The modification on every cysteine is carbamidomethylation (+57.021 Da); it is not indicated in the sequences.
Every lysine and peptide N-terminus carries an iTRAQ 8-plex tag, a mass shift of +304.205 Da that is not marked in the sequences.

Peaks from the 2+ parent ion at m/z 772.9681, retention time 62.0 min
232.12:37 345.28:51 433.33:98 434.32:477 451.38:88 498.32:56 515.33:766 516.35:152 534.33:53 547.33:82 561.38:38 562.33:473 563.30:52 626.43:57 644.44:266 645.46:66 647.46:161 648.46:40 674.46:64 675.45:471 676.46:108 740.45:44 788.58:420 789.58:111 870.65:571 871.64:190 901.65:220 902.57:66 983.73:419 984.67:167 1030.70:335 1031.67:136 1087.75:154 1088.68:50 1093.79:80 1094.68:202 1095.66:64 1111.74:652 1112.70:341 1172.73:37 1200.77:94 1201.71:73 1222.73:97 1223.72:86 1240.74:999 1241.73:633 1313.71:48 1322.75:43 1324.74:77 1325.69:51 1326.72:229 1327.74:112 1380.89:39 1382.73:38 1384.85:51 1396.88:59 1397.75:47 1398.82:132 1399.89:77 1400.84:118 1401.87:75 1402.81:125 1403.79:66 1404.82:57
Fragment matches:
y5 515.33
y10 1111.74
y8 870.65
b1 434.32
b2 562.33
b3 675.45
b4 788.58
y9 983.73
y10 isotope 1112.70
b6 1030.70
y6 644.44
b5 901.65
y10-NH3 1094.68
y8 isotope 871.64
y9 isotope 984.67
a3 647.46
b7 1087.75
y5 isotope 516.35
b6 isotope 1031.67
b4 isotope 789.58
b3 isotope 676.46
b8 1200.77
y10-H2O 1093.79
b8 isotope 1201.71
b5 isotope 902.57
y6 isotope 645.46
y10-NH3 isotope 1095.66
y6-H2O 626.43
y5-NH3 498.32
a2 534.33
b2 isotope 563.30
y3 345.28
b7 isotope 1088.68
y7-NH3 740.45
a8 1172.73
y2 232.12
Ranked matches:
1. EQLILEGLLGR (prob. 99%)
Calculated monoisotopic mass: 1543.9240 Da

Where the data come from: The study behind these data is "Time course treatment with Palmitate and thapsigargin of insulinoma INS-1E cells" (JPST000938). This sample is of Rattus rattus origin. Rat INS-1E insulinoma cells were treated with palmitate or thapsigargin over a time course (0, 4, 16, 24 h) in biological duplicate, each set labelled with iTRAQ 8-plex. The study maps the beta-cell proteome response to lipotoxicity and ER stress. Digestion protease: trypsin. Instrument = LTQ Orbitrap Velos; fragmentation = CID. The fragment scans are low resolution (about ±0.5 m/z).